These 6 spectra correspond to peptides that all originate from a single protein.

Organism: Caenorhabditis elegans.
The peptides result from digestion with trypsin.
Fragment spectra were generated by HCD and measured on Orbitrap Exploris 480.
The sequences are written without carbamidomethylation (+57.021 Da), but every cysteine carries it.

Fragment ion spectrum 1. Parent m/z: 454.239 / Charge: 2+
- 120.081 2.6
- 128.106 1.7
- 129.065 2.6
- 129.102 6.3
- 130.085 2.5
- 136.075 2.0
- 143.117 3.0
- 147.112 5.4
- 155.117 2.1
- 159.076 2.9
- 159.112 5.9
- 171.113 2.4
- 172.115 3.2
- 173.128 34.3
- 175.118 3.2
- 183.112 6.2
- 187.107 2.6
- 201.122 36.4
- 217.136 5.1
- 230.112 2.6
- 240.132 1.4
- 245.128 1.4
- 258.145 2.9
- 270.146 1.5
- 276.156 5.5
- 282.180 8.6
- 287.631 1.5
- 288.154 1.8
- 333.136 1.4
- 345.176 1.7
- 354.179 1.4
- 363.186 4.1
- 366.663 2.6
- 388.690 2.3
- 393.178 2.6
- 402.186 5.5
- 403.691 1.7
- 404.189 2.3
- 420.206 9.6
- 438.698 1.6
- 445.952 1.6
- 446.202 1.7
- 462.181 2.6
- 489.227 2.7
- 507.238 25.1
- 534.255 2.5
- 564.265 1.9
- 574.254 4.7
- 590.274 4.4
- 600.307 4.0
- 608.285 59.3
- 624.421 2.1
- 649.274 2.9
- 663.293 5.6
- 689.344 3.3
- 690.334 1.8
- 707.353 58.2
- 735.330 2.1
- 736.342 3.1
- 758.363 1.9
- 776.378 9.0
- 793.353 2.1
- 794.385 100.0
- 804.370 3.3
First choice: ISVTSGSEK [0.99]
Fragment assignments:
| m/z | ion |
|---|---|
| 794.385 | y8 |
| 608.285 | y6 |
| 707.353 | y7 |
| 201.122 | b2 |
| 173.128 | a2 |
| 507.238 | y5 |
| 420.206 | y4 |
| 776.378 | y8-H2O |
| 282.180 | b3-H2O |
| 129.102 | y1-H2O |
| 183.112 | b2-H2O |
| 159.112 | SV-CO internal |
| 276.156 | y2 |
| 147.112 | y1 |
| 590.274 | y6-H2O |
| 363.186 | y3 |
| 689.344 | y7-H2O |
| 258.145 | y2-H2O |
| 489.227 | y5-H2O |
| 187.107 | SV internal |
| 130.085 | y1-NH3 |
| 388.690 | y8-H2O 2+ |
| 288.154 | SVT internal |
| 345.176 | y3-H2O |
| 270.146 | SVT-H2O internal |
| 354.179 | y7 2+ |

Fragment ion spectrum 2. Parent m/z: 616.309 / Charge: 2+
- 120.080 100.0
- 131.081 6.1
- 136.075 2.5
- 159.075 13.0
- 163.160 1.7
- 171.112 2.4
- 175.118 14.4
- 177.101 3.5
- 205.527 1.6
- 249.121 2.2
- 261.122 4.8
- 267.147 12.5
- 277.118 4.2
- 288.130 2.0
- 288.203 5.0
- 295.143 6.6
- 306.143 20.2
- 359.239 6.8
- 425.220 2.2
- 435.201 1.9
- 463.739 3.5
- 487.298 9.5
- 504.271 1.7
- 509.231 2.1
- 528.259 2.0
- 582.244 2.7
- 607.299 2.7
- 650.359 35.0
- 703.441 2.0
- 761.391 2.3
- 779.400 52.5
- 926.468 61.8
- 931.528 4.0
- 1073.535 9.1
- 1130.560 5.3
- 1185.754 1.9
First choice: TGFFEYQAIR [0.99]
Fragment assignments:
| m/z | ion |
|---|---|
| 120.080 | immonium F |
| 926.468 | y7 |
| 779.400 | y6 |
| 650.359 | y5 |
| 306.143 | b3 |
| 175.118 | y1 |
| 159.075 | b2 |
| 267.147 | FF-CO internal |
| 487.298 | y4 |
| 1073.535 | y8 |
| 359.239 | y3 |
| 295.143 | FF internal |
| 131.081 | a2 |
| 1130.560 | y9 |
| 288.203 | y2 |
| 277.118 | FE internal |
| 463.739 | y7 2+ |
| 607.299 | precursor-H2O 2+ |
| 136.075 | immonium Y |
| 761.391 | y6-H2O |
| 249.121 | FE-CO internal |
| 288.130 | b3-H2O |
| 435.201 | b4-H2O |

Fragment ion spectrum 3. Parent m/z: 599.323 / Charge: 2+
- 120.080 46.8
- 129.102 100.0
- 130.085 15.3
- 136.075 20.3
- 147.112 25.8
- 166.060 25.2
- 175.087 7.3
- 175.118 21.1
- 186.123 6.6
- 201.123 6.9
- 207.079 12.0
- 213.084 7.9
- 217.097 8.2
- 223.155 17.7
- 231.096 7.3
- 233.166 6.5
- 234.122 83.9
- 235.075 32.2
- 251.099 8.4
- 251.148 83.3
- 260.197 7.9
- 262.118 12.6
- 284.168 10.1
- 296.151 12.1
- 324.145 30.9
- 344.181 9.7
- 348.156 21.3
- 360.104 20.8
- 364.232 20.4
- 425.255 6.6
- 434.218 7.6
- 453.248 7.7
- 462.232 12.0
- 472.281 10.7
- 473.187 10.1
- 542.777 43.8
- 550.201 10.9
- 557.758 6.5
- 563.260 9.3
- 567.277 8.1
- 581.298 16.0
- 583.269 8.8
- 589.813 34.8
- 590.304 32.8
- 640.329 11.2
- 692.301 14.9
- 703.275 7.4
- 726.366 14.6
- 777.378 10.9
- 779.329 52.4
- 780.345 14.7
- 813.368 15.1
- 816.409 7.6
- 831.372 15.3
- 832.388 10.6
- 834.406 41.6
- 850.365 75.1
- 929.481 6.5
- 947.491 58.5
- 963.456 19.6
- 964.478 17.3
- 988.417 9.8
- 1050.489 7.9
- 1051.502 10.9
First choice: LHLGHTFSASK [0.99]
Fragment assignments:
| m/z | ion |
|---|---|
| 129.102 | y1-H2O |
| 251.148 | b2 |
| 947.491 | y9 |
| 120.080 | immonium F |
| 542.777 | y10 2+ |
| 834.406 | y8 |
| 147.112 | y1 |
| 364.232 | b3 |
| 223.155 | a2 |
| 130.085 | y1-NH3 |
| 640.329 | y6 |
| 777.378 | y7 |
| 929.481 | y9-H2O |

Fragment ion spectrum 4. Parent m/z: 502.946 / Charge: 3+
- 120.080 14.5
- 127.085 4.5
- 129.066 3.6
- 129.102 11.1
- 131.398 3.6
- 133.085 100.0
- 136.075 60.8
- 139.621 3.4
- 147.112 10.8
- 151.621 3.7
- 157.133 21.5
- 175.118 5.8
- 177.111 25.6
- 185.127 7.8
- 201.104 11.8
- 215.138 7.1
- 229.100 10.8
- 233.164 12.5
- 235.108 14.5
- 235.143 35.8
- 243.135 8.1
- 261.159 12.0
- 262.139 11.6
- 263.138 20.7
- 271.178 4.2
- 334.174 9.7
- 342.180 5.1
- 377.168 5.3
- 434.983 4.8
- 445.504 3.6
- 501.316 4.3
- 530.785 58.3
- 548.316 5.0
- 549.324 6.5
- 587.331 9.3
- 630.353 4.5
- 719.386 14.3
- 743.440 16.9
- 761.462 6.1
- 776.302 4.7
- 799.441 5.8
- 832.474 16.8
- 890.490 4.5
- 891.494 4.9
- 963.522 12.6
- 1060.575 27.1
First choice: VYALPMLTIKDDK [0.99]
Fragment assignments:
| m/z | ion |
|---|---|
| 136.075 | immonium Y |
| 530.785 | y9 2+ |
| 235.143 | a2 |
| 1060.575 | y9 |
| 157.133 | AL-CO internal |
| 263.138 | b2 |
| 832.474 | y7 |
| 235.108 | YA internal |
| 719.386 | y6 |
| 963.522 | y8 |
| 201.104 | PM-CO internal |
| 262.139 | y2 |
| 129.102 | y1-H2O |
| 147.112 | y1 |
| 229.100 | PM internal |
| 334.174 | b3 |
| 587.331 | y10 2+ |
| 185.127 | AL internal |
| 215.138 | LT internal |
| 377.168 | y3 |

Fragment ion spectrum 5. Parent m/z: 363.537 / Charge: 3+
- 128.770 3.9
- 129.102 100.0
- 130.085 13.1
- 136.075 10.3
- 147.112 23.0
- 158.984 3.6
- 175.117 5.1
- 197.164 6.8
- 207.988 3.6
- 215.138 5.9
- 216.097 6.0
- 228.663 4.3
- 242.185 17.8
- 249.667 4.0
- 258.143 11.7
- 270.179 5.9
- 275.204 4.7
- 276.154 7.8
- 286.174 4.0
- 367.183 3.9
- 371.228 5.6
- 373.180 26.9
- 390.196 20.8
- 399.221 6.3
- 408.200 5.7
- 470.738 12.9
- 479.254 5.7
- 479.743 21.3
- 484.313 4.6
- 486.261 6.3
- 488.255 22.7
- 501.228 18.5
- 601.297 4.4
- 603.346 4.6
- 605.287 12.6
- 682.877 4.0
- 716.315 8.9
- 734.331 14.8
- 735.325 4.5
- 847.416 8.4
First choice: LKIESQNEK [0.99]
Fragment assignments:
| m/z | ion |
|---|---|
| 129.102 | y1-H2O |
| 147.112 | y1 |
| 488.255 | y8 2+ |
| 479.743 | y8-NH3 2+ |
| 390.196 | y3 |
| 501.228 | y4-NH3 |
| 242.185 | b2 |
| 734.331 | y6 |
| 130.085 | y1-NH3 |
| 605.287 | y5 |
| 258.143 | y2-H2O |
| 716.315 | y6-H2O |
| 847.416 | y7 |
| 276.154 | y2 |
| 216.097 | SQ internal |
| 479.254 | y8-H2O 2+ |
| 371.228 | KIE internal |
| 484.313 | b4 |
| 286.174 | b5 2+ |

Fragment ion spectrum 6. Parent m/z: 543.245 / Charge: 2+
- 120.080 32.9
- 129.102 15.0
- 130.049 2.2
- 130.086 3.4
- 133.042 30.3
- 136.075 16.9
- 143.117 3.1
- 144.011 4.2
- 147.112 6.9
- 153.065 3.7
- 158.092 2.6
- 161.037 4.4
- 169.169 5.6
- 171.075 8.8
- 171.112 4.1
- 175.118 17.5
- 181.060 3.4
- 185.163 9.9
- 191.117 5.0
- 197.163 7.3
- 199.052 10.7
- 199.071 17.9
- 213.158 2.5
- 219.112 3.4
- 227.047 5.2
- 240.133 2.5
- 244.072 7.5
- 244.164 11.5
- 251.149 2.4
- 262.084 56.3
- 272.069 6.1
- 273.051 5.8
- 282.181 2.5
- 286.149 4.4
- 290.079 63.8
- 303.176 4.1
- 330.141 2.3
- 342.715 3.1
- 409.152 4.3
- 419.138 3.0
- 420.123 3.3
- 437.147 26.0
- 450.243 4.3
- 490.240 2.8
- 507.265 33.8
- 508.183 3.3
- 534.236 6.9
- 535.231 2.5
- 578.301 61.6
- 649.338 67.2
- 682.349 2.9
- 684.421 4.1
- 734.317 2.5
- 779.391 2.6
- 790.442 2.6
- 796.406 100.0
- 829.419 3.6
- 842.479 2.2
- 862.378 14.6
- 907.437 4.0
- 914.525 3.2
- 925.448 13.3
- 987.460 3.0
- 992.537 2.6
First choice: CEFAAGFQR [0.99]
Fragment assignments:
| m/z | ion |
|---|---|
| 796.406 | y7 |
| 649.338 | y6 |
| 290.079 | b2 |
| 578.301 | y5 |
| 262.084 | a2 |
| 507.265 | y4 |
| 120.080 | immonium F |
| 133.042 | a1 |
| 437.147 | b3 |
| 175.118 | y1 |
| 925.448 | y8 |
| 534.236 | precursor-H2O 2+ |
| 272.069 | b2-H2O |
| 191.117 | FA-CO internal |
| 286.149 | y2-NH3 |
| 450.243 | y3 |
| 409.152 | a3 |
| 303.176 | y2 |
| 907.437 | y8-H2O |
| 219.112 | FA internal |
| 508.183 | b4 |
| 419.138 | b3-H2O |
| 490.240 | y4-NH3 |
| 158.092 | y1-NH3 |

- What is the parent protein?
  Leucine--tRNA ligase (lars-1, Q09996).

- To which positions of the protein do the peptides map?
  LHLGHTFSASK (56-66), CEFAAGFQR (67-75), VYALPMLTIKDDK (373-385), LKIESQNEK (450-458), TGFFEYQAIR (826-835), ISVTSGSEK (1162-1170).

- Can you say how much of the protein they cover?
  61/1186 residues (5%).